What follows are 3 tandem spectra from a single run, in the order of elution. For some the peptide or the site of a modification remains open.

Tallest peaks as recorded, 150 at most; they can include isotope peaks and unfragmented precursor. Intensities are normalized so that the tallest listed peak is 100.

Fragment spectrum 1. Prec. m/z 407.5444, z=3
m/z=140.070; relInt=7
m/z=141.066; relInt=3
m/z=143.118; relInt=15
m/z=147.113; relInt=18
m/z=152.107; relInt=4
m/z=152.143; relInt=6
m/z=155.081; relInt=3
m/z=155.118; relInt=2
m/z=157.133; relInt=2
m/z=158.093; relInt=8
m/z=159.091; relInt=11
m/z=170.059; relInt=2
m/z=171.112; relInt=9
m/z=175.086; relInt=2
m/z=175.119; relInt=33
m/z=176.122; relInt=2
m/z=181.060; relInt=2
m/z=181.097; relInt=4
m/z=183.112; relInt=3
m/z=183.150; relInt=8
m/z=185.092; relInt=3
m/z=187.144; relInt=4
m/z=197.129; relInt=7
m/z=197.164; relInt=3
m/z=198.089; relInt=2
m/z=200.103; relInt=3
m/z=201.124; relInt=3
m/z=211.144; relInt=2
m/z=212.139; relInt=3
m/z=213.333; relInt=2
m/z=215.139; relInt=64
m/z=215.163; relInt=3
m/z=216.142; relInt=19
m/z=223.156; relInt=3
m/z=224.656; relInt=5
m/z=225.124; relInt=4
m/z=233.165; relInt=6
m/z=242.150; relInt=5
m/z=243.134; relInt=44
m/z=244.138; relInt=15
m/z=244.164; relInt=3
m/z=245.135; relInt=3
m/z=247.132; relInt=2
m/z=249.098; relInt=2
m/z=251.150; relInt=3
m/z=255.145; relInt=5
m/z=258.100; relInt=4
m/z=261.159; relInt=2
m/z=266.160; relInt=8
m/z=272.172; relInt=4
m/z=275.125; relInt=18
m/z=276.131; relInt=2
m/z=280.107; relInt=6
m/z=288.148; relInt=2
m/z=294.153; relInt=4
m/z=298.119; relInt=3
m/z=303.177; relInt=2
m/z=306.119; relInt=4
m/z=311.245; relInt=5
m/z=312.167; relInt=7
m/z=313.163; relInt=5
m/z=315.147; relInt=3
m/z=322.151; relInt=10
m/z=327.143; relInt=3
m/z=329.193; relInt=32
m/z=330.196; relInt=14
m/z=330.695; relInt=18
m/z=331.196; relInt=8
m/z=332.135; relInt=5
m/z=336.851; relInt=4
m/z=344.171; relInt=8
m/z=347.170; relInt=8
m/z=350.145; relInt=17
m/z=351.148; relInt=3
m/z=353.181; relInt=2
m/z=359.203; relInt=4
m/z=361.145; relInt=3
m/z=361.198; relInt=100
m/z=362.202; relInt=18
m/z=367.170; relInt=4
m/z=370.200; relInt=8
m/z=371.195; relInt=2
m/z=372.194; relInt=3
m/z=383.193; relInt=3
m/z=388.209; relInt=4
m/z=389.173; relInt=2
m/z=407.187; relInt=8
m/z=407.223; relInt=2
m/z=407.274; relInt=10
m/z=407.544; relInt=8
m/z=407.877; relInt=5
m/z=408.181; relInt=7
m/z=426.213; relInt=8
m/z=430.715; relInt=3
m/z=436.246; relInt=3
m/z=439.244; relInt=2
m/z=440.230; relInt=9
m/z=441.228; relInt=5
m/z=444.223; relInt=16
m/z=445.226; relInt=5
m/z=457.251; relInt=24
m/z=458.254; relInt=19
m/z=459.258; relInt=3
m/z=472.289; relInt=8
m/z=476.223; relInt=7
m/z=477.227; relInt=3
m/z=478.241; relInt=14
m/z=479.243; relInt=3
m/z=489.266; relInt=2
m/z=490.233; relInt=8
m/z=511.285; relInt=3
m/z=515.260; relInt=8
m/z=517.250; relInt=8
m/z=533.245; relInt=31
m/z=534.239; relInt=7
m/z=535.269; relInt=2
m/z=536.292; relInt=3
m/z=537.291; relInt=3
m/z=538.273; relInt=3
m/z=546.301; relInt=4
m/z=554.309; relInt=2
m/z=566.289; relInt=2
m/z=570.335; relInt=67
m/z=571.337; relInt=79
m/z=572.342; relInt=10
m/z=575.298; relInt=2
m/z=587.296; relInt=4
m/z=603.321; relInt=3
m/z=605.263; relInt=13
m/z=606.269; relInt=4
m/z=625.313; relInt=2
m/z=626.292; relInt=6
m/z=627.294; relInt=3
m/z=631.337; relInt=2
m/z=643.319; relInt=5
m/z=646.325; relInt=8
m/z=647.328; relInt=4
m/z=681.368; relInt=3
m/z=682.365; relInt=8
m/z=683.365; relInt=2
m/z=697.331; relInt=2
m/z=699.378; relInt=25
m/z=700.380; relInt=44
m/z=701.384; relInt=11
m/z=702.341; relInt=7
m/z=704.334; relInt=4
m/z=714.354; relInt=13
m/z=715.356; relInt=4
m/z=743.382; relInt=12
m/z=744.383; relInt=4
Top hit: ET(-18.01)HKPLGDWR
Reliability: 0.55
Not ruled out: E(-18.01)THKPLGDWR - 0.30
Fragment ions (top candidate): 158.093: y1-NH3+ | 159.091: imm. W | 175.119: y1+ | 176.122: y1+ isotope | 185.092: a2+ | 288.148: b5++ | 322.151: a3+ | 332.135: b3-H2O+ | 336.851: y8+++ | 344.171: y2-NH3+ | 350.145: b3+ | 351.148: b3+ isotope | 361.198: y2+ | 362.202: y2+ isotope | 372.194: y6++ | 383.193: int PLGD | 407.544: precursor+++ | 407.877: precursor+++ isotope | 430.715: b8++ | 436.246: y7++ | 476.223: y3+ | 477.227: y3+ isotope | 478.241: b4+ | 479.243: b4+ isotope | 533.245: y4+ | 575.298: b5+ | 646.325: y5+ | 647.328: y5+ isotope | 743.382: y6+ | 744.383: y6+ isotope

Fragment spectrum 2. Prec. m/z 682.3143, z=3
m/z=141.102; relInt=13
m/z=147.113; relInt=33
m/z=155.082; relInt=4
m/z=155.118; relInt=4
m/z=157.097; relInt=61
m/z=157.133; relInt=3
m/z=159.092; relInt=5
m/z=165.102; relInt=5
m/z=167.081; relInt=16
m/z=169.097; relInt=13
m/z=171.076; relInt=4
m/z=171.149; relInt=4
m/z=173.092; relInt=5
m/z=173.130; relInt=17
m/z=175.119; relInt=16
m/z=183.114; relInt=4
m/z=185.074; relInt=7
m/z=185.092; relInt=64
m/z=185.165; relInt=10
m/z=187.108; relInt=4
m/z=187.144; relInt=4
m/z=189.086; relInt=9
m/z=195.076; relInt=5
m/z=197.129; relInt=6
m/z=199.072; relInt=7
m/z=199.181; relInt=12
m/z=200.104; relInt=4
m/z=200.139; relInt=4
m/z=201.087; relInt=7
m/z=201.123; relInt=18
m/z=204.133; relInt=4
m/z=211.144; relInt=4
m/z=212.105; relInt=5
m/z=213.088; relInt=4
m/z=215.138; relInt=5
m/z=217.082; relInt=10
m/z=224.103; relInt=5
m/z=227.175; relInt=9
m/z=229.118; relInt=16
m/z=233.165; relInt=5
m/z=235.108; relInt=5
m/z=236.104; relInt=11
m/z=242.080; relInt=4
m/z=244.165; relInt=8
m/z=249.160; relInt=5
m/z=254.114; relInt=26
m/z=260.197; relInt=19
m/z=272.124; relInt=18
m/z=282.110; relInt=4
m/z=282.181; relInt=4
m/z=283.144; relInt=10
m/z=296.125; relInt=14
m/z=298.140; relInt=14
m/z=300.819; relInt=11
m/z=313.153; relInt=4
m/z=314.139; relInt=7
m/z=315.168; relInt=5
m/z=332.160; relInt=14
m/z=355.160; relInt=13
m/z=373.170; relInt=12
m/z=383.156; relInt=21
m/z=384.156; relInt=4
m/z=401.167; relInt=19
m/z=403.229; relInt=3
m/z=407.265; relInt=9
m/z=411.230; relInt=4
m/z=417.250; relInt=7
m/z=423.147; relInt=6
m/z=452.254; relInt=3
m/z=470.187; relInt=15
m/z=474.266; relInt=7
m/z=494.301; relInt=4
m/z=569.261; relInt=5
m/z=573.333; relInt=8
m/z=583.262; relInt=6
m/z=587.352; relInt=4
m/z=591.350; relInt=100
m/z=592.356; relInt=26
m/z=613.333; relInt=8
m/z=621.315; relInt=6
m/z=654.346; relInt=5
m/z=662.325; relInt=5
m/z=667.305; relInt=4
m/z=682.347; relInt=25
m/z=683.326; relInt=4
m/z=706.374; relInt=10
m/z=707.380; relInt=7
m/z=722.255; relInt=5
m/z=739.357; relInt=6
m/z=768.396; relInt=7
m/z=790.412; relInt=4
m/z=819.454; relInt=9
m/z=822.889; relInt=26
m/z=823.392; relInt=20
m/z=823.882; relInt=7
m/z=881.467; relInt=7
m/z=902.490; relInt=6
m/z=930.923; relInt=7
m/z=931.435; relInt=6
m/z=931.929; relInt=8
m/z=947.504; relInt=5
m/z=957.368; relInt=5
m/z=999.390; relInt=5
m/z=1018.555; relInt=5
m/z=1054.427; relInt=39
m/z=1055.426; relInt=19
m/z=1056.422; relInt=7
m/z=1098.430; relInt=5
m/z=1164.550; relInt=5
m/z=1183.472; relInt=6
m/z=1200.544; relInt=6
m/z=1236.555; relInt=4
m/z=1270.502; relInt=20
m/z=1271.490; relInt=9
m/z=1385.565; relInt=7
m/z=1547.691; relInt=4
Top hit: SPSEPAEFC(+57.02)AQLDPSFIK, carrying a sodium ion in place of a proton (+21.982 Da) at an undetermined site
Reliability: 0.90
Fragment ions: 141.102: int PA-CO | 147.113: y1+ | 157.097: a2+ | 167.081: b2-H2O+ | 169.097: int PA | 185.092: b2+ | 189.086: int SE-CO | 199.072: int SE-H2O | 200.104: int AQ | 201.123: int LD-CO | 204.133: y3++ | 213.088: int DP | 217.082: int SE | 229.118: int LD | 235.108: int SF | 254.114: b3-H2O+ | 260.197: y2+ | 272.124: b3+ | 298.140: int EPA | 332.160: int PSF | 373.170: a4+ | 383.156: b4-H2O+ | 384.156: b4-H2O+ isotope | 401.167: b4+ | 407.265: y3+ | 474.266: y8++ | 494.301: y4+ | 569.261: b6+ | 573.333: y5-H2O+ | 591.350: y5+ | 592.356: y5+ isotope | 706.374: y6+ | 707.380: y6+ isotope | 819.454: y7+ | 822.889: y14++ | 823.392: y14++ isotope | 930.923: y16++ | 947.504: y8+ | 1018.555: y9+ | 1098.430: b10+ | 1547.691: y13+

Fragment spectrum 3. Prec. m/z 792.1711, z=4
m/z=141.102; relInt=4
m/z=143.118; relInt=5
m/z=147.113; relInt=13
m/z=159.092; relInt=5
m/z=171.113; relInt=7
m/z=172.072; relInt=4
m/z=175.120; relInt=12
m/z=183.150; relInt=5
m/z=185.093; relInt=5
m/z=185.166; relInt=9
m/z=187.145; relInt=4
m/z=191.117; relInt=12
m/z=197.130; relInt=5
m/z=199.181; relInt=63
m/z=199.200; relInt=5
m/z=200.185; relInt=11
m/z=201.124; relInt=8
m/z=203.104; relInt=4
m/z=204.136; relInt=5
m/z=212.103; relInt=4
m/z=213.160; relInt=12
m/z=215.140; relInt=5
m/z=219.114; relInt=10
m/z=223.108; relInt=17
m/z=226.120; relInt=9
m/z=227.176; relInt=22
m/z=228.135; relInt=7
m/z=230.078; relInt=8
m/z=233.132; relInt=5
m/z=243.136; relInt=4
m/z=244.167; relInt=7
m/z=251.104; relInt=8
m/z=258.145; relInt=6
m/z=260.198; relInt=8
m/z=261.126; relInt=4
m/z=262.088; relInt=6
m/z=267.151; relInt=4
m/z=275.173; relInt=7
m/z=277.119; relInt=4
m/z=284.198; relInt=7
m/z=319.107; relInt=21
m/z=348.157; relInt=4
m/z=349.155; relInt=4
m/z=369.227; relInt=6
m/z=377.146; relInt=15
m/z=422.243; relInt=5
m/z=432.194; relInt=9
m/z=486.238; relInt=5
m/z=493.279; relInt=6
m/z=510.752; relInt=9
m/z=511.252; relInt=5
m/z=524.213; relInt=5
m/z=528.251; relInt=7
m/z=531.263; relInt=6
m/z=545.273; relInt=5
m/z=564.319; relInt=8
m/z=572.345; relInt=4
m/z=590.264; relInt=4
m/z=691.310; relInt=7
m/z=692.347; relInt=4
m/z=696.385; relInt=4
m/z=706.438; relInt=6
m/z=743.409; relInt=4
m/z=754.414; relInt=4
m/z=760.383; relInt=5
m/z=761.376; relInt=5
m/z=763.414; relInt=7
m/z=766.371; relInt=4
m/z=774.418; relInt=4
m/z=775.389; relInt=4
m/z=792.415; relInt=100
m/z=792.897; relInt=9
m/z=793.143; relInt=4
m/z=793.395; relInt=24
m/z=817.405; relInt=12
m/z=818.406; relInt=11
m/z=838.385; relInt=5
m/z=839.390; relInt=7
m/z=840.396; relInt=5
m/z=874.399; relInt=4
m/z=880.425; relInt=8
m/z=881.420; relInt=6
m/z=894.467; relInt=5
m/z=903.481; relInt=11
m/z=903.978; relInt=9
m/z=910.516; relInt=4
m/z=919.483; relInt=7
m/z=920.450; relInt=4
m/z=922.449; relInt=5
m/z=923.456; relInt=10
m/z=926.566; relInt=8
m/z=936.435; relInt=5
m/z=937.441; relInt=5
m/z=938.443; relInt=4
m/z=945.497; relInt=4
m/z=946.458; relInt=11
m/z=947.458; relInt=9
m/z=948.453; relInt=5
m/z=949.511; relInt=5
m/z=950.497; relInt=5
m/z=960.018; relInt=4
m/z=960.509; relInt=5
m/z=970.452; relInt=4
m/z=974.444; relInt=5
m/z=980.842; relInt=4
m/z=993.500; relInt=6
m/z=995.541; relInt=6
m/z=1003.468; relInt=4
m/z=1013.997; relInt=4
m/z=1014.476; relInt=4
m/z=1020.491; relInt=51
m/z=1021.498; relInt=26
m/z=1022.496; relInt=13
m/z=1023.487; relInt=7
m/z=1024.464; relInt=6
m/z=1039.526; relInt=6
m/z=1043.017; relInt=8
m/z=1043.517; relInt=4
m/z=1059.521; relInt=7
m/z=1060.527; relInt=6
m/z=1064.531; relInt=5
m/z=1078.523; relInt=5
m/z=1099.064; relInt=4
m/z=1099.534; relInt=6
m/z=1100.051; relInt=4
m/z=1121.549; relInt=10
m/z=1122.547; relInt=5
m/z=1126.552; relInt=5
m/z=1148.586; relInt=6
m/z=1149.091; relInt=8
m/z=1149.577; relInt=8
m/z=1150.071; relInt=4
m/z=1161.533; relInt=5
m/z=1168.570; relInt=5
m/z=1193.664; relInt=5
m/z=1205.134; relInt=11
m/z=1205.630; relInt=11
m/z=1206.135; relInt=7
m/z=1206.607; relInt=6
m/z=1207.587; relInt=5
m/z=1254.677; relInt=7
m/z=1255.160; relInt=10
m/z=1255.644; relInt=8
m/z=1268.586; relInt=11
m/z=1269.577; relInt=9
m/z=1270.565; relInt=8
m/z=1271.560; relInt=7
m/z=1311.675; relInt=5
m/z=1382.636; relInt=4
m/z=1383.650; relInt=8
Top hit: LLGNM(+15.99)IVIVLGH(+57.02)HLGKEFTPC(+57.02)AQAAFQK
Reliability: 0.25
Not ruled out: LLGNM(+15.99)IVIVLGHH(+57.02)LGKEFTPC(+57.02)AQAAFQK - 0.25; LLGNM(+15.99)IVIVLGHHLGK(+57.02)EFTPC(+57.02)AQAAFQK - 0.20; another sequence or form - 0.30
Fragment ions (top candidate): 147.113: y1+ | 199.181: a2+ | 200.185: a2+ isotope | 227.176: b2+ | 258.145: y2-NH3+ | 275.173: y2+ | 284.198: b3+ | 319.107: int GNM(+15.99) | 422.243: y3+ | 432.194: int LGNM(+15.99) | 493.279: y4+ | 510.752: y9++ | 511.252: y9++ isotope | 528.251: y14+++ | 545.273: b5+ | 564.319: y5+ | 763.414: y7+ | 923.456: y8+ | 1003.468: y9-NH3+ | 1013.997: y17++ | 1020.491: y9+ | 1021.498: y9+ isotope | 1022.496: y9+ 2nd isotope | 1099.064: y19++ | 1121.549: y10+ | 1122.547: y10+ isotope | 1148.586: y20++ | 1149.091: y20++ isotope | 1205.134: y21++ | 1205.630: y21++ isotope | 1206.135: y21++ 2nd isotope | 1254.677: y22++ | 1268.586: y11+

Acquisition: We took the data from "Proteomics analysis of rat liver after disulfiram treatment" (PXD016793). Organism: Rattus norvegicus. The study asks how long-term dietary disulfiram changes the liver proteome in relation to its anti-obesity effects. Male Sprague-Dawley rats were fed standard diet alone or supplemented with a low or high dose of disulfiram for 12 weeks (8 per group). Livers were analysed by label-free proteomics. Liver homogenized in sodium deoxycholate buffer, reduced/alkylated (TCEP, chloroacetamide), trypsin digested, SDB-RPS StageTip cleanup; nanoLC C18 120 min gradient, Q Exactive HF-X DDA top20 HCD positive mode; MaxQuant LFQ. Experimental condition: strain: Sprague-Dawley; material: liver; treatment: disulfiram; dose: 100 mg/kg body weight; medium: standard diet; time: 12 weeks. The enzyme used for digestion was trypsin. Fragmentation mode: HCD.